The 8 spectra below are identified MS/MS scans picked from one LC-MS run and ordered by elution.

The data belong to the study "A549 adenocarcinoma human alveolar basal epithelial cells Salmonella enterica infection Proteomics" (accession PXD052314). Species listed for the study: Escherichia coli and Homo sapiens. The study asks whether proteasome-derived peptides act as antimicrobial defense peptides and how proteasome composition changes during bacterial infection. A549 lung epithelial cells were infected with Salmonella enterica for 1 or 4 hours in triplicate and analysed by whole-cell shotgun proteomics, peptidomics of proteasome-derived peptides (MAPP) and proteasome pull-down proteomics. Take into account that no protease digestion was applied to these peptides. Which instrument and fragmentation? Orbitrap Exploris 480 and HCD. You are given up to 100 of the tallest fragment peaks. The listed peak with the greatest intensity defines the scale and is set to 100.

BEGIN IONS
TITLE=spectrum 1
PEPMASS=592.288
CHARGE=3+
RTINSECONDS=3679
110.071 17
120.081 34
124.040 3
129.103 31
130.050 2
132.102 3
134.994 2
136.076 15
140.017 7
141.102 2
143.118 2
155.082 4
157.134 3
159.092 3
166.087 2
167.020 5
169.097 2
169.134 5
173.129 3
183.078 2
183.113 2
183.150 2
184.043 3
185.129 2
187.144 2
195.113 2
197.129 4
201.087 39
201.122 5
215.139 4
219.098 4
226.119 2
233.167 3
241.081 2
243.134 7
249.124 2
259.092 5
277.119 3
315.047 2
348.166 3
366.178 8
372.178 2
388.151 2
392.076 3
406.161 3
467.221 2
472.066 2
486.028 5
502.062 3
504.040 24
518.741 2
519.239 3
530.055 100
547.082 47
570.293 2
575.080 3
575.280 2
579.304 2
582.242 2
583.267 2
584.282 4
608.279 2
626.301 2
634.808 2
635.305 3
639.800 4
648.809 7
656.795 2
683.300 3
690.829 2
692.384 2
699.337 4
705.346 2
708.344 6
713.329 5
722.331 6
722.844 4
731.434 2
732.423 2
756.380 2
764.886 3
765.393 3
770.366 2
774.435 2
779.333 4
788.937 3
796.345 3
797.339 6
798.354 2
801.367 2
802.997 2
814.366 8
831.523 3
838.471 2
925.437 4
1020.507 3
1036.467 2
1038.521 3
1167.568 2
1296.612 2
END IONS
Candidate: EVHTDTNKIEEFLEA (0.99)
Taxon: Homo sapiens | Order not fixed by the main ion series: E1-H3, E14-A15
What each peak is:
- 219.10: y2
- 705.35: y12 2+
- 366.18: b3
- 467.22: b4
- 582.24: b5
- 683.30: b6
- 797.34: b7
- 925.44: b8
- 1038.52: b9
- 1167.57: b10
- 584.28: b10 2+
- 1296.61: b11
- 648.81: b11 2+
- 722.33: b12 2+
- 201.09: y2-H2O
- 348.17: b3-H2O
- 779.33: b7-H2O
- 1020.51: b9-H2O
- 575.28: b10-H2O 2+
- 639.80: b11-H2O 2+
- 713.33: b12-H2O 2+
- 770.37: b13-NH3 2+
- 201.12: a2
- 372.18: IEE internal
- 388.15: EEF-H2O internal
- 406.16: EEF internal
- 110.07: immonium H
- 120.08: immonium F

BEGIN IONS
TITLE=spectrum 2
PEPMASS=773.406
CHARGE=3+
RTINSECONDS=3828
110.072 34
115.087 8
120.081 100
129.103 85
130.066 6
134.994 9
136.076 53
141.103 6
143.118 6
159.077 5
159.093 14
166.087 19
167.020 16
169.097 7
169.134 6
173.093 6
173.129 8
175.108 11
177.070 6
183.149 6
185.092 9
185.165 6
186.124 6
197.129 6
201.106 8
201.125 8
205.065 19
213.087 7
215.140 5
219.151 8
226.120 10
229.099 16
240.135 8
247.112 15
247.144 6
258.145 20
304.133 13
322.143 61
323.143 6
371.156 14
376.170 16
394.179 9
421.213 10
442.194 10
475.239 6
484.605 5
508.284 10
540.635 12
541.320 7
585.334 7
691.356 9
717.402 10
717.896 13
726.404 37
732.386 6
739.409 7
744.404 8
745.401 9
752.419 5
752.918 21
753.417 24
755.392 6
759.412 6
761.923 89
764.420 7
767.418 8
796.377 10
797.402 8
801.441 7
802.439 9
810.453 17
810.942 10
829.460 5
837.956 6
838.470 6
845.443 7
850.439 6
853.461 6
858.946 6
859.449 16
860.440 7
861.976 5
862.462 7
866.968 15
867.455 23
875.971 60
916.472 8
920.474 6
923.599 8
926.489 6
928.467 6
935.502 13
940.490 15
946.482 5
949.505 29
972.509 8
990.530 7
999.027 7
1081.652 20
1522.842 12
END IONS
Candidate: QGGAKRVIISAPSADAPMFVM(+15.99)GV (0.90)
Taxon: Homo sapiens | Order not fixed by the main ion series: Q1-A11, P12-D15, G22-V23
What each peak is:
- 175.11: y2
- 322.14: y3
- 421.21: y4
- 796.38: y7
- 1081.65: b11
- 726.40: b15 2+
- 1522.84: b16
- 761.92: b16 2+
- 810.45: b17 2+
- 875.97: b18 2+
- 949.51: b19 2+
- 999.03: b20 2+
- 258.15: y3-CH4SO
- 304.13: y3-H2O
- 717.40: b15-H2O 2+
- 717.90: b15-NH3 2+
- 752.92: b16-H2O 2+
- 753.42: b16-NH3 2+
- 801.44: b17-H2O 2+
- 866.97: b18-H2O 2+
- 867.46: b18-NH3 2+
- 940.49: b19-H2O 2+
- 990.53: b20-NH3 2+
- 141.10: AP-CO internal
- 159.08: SA internal
- 169.10: AP internal
- 173.13: IS-CO internal
- 177.07: M(+15.99)G-CO internal
- 185.09: PS internal
- 201.11: PM-CO internal
- 201.13: IS internal
- 205.07: M(+15.99)G internal
- 219.15: FV-CO internal
- 229.10: PM internal
- 247.11: VM(+15.99) internal
- 247.14: FV internal
- 371.16: PSAD internal
- 376.17: PMF internal
- 394.18: FVM(+15.99) internal
- 442.19: PSADA internal
- 475.24: PMFV internal
- 120.08: immonium F

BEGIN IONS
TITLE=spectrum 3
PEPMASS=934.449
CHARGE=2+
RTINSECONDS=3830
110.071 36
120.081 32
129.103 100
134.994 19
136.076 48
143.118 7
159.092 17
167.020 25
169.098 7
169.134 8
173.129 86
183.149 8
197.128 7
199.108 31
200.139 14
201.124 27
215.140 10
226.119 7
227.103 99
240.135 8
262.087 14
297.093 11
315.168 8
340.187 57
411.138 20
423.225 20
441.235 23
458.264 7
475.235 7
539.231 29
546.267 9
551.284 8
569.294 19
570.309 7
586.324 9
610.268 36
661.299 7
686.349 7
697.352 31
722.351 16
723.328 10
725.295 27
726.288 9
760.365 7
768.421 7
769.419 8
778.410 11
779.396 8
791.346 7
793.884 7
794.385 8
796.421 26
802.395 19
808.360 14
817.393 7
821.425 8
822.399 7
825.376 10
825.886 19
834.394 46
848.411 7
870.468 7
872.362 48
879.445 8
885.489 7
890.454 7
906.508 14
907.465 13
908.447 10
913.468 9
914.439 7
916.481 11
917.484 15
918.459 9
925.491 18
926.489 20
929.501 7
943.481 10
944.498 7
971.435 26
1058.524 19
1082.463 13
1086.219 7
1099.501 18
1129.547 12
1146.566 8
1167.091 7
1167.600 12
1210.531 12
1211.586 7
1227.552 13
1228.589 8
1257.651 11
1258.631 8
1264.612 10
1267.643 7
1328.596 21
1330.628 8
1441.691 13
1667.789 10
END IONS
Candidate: TVPELTQQVFDAKNM(+15.99)M (0.90); or TVPELTQQVFDAKNMM(+15.99) (0.05)
The peaks do not settle the modification site.
Taxon: Homo sapiens | Order not fixed by the main ion series: T1-V2, P3-E4, M15-M16
What each peak is under the best match:
- 297.09: y2
- 411.14: y3
- 539.23: y4
- 610.27: y5
- 725.30: y6
- 872.36: y7
- 971.44: y8
- 1099.50: y9
- 1227.55: y10
- 1328.60: y11
- 1441.69: y12
- 1667.79: y14
- 834.39: y14 2+
- 201.12: b2
- 769.42: b7
- 1258.63: b11
- 475.24: y4-CH4SO
- 661.30: y6-CH4SO
- 1082.46: y9-NH3
- 1210.53: y10-NH3
- 802.40: y14-CH4SO 2+
- 825.38: y14-H2O 2+
- 825.89: y14-NH3 2+
- 879.45: b8-H2O
- 173.13: a2
- 315.17: DAK internal
- 340.19: PEL internal
- 441.24: PELT internal
- 569.29: PELTQ internal
- 697.35: PELTQQ internal
- 120.08: immonium F

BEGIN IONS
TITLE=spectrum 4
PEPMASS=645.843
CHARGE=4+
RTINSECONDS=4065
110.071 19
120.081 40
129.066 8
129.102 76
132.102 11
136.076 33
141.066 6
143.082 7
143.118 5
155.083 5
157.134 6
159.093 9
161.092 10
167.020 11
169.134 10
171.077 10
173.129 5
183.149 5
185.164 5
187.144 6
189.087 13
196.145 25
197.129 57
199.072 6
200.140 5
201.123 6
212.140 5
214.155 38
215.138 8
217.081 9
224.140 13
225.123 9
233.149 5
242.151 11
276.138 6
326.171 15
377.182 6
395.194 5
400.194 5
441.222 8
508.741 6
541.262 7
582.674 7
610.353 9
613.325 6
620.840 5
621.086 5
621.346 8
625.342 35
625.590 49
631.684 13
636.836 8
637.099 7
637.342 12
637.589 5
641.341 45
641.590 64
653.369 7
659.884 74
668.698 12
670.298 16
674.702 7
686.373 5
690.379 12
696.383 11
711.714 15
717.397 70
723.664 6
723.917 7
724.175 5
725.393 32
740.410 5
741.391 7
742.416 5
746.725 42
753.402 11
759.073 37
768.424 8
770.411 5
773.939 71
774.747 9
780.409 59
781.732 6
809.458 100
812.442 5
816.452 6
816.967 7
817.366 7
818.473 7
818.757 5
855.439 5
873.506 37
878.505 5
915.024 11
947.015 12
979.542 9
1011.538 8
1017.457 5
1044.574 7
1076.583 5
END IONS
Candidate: QLTSEEM(+15.99)KAIDGLNRNVRYLTL (0.99)
Order not fixed by the main ion series: Q1-L2, S4-E5, G12-R15, N16-L20
What each peak is:
- 132.10: y1
- 233.15: y2
- 878.51: y7
- 659.88: y11 2+
- 717.40: y12 2+
- 773.94: y13 2+
- 809.46: y14 2+
- 873.51: y15 2+
- 582.67: y15 3+
- 947.02: y16 2+
- 631.68: y16 3+
- 1011.54: y17 2+
- 674.70: y17 3+
- 746.73: y19 3+
- 780.41: y20 3+
- 242.15: b2
- 215.14: y2-H2O
- 915.02: y16-CH4SO 2+
- 979.54: y17-CH4SO 2+
- 224.14: b2-H2O
- 225.12: b2-NH3
- 326.17: b3-NH3
- 541.26: b5-H2O
- 670.30: b6-H2O
- 1017.46: b9-NH3
- 508.74: b9-H2O 2+
- 214.16: a2
- 641.34: precursor-H2O 4+
- 641.59: precursor-NH3 4+
- 161.09: TS-CO internal
- 171.08: TS-H2O internal
- 189.09: TS internal
- 199.07: SE-H2O internal
- 200.14: KA internal
- 217.08: SE internal
- 276.14: M(+15.99)K internal
- 136.08: immonium Y

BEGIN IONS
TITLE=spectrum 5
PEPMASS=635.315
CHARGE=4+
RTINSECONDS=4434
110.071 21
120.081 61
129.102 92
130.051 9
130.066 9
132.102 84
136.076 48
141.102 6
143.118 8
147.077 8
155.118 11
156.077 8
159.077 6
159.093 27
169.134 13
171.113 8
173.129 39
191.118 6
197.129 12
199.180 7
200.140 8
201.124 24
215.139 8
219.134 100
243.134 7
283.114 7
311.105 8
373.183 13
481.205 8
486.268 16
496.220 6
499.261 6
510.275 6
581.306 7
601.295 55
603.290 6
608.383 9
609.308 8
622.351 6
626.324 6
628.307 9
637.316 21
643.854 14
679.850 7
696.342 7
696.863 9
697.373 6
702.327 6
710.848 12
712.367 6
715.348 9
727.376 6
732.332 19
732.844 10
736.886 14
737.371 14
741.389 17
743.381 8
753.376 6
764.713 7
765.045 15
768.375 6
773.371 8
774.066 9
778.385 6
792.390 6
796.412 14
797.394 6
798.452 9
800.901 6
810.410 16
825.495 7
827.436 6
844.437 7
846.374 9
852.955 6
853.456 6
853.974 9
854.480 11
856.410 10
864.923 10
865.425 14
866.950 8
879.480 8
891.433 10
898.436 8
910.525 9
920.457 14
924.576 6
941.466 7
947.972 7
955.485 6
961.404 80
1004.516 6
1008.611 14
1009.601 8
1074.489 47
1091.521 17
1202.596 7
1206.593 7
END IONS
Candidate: RSEIDMNDIKAFYQKM(+15.99)YGISL (0.99)
Taxon: Homo sapiens | Order not fixed by the main ion series: R1-E3, M16-I19
What each peak is:
- 132.10: y1
- 219.13: y2
- 827.44: y7
- 955.49: y8
- 373.18: b3
- 486.27: b4
- 601.30: b5
- 732.33: b6
- 846.37: b7
- 961.40: b8
- 481.21: b8 2+
- 1074.49: b9
- 1202.60: b10
- 637.32: b11 2+
- 710.85: b12 2+
- 856.41: b14 2+
- 920.46: b15 2+
- 201.12: y2-H2O
- 810.41: y7-NH3
- 628.31: b11-H2O 2+
- 143.12: GI-CO internal
- 171.11: GI internal
- 200.14: KA internal
- 215.14: EI-CO internal
- 243.13: EI internal
- 283.11: M(+15.99)Y-CO internal
- 311.11: M(+15.99)Y internal
- 496.22: KM(+15.99)YG internal
- 510.28: KAFY internal
- 120.08: immonium F
- 136.08: immonium Y

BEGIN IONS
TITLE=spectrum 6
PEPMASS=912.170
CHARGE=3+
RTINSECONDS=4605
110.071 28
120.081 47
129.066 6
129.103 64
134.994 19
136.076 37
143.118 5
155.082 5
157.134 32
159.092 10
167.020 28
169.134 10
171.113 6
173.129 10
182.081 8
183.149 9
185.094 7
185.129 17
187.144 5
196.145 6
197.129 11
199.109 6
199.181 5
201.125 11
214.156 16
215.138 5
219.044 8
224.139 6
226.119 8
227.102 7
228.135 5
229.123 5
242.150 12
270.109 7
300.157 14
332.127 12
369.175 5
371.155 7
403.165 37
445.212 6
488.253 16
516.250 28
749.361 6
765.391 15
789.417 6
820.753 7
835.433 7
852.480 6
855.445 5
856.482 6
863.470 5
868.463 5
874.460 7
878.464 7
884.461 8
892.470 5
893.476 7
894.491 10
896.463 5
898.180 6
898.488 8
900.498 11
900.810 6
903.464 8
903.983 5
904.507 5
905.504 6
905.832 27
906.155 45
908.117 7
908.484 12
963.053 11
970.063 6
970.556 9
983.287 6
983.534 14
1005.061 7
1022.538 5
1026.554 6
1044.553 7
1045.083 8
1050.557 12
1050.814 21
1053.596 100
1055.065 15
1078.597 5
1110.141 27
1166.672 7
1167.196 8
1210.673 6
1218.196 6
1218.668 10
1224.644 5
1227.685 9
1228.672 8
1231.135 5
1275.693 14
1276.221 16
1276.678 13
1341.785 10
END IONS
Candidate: ALDCILPPTRPTDKPLRLPLQDVY (0.90)
Order not fixed by the main ion series: A1-L2, P8-D13, K14-D22
What each peak is:
- 182.08: y1
- 1341.79: y11
- 1005.06: y17 2+
- 1053.60: y18 2+
- 1110.14: y19 2+
- 1166.67: y20 2+
- 1218.20: y21 2+
- 1275.69: y22 2+
- 185.13: b2
- 300.16: b3
- 403.17: b4
- 516.25: b5
- 1227.69: b22 2+
- 1045.08: y18-NH3 2+
- 1218.67: b22-H2O 2+
- 157.13: a2
- 488.25: a5
- 906.16: precursor-H2O 3+
- 332.13: LDC internal
- 445.21: LDCI internal
- 136.08: immonium Y

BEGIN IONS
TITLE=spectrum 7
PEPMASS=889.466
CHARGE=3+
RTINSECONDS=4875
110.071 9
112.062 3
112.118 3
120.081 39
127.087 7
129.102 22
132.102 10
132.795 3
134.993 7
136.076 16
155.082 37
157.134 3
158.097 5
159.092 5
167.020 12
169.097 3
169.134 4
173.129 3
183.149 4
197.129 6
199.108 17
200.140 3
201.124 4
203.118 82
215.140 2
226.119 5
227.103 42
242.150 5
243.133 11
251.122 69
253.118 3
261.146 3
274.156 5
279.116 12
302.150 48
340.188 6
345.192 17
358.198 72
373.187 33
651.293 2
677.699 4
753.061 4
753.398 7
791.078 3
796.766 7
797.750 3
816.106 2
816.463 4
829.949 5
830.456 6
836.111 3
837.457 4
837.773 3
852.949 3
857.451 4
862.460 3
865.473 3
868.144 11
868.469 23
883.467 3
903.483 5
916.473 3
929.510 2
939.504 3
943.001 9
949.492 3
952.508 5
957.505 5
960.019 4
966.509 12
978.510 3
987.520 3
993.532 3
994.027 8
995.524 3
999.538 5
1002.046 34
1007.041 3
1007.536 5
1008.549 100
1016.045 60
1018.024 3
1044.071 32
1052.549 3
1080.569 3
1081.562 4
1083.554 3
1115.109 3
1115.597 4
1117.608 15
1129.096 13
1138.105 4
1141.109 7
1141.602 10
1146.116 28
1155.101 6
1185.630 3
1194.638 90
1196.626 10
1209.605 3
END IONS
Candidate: FMPGFAPLTSRGSQQYRALTVPEL (0.90)
Order not fixed by the main ion series: F1-M2, S10-V21
What each peak is:
- 132.10: y1
- 261.15: y2
- 358.20: y3
- 852.95: y15 2+
- 903.48: y16 2+
- 960.02: y17 2+
- 1008.55: y18 2+
- 1044.07: y19 2+
- 1117.61: y20 2+
- 1146.12: y21 2+
- 1194.64: y22 2+
- 796.77: y22 3+
- 279.12: b2
- 651.29: b6
- 1155.10: b21 2+
- 243.13: y2-H2O
- 340.19: y3-H2O
- 999.54: y18-H2O 2+
- 1185.63: y22-H2O 2+
- 251.12: a2
- 883.47: precursor-H2O 3+
- 127.09: PG-CO internal
- 155.08: PG internal
- 169.10: AP internal
- 169.13: VP-CO internal
- 173.13: TV-CO internal
- 197.13: VP internal
- 199.11: PE-CO internal
- 201.12: TV internal
- 215.14: LT internal
- 227.10: PE internal
- 302.15: PGF internal
- 373.19: PGFA internal
- 120.08: immonium F
- 136.08: immonium Y

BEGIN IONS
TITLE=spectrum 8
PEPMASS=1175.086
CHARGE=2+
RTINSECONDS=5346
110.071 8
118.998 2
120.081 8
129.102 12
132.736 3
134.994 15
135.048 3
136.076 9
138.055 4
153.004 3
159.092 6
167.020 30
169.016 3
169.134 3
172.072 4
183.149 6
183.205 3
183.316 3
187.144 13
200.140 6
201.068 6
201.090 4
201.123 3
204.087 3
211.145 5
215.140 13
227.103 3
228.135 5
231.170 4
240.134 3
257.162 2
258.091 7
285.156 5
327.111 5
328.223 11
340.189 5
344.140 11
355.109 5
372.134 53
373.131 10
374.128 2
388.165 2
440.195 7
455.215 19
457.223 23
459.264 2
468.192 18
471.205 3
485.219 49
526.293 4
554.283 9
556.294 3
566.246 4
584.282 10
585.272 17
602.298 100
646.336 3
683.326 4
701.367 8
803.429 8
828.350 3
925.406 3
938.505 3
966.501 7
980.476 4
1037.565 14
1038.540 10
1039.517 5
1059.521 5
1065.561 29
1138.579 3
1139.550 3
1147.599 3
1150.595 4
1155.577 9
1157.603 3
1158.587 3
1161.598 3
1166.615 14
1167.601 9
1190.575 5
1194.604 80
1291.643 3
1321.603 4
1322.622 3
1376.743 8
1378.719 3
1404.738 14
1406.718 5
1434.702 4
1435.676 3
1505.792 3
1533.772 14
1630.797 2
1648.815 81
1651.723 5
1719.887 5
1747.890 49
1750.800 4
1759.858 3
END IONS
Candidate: TILMMGRYVEPIEDVPCGNIV (0.99)
Taxon: Homo sapiens | Order not fixed by the main ion series: T1-I2, G6-R7, P16-N19, I20-V21
What each peak is:
- 231.17: y2
- 602.30: y6
- 701.37: y7
- 1155.58: y11
- 1759.86: y16
- 215.14: b2
- 328.22: b3
- 459.26: b4
- 803.43: b7
- 966.50: b8
- 1065.56: b9
- 1194.60: b10
- 1291.64: b11
- 646.34: b11 2+
- 1404.74: b12
- 1533.77: b13
- 1648.82: b14
- 1747.89: b15
- 585.27: y6-NH3
- 1059.52: y19-NH3 2+
- 1630.80: b14-H2O
- 187.14: a2
- 1037.57: a9
- 1166.62: a10
- 1376.74: a12
- 1505.79: a13
- 1719.89: a15
- 172.07: GN internal
- 183.15: PI-CO internal
- 200.14: NI-CO internal
- 201.07: PC internal
- 211.15: PI internal
- 227.10: EP internal
- 228.14: NI internal
- 258.09: PCG internal
- 285.16: GNI internal
- 340.19: EPI internal
- 372.13: PCGN internal
- 388.17: CGNI internal
- 455.22: PIED internal
- 485.22: PCGNI internal
- 554.28: PIEDV internal
- 136.08: immonium Y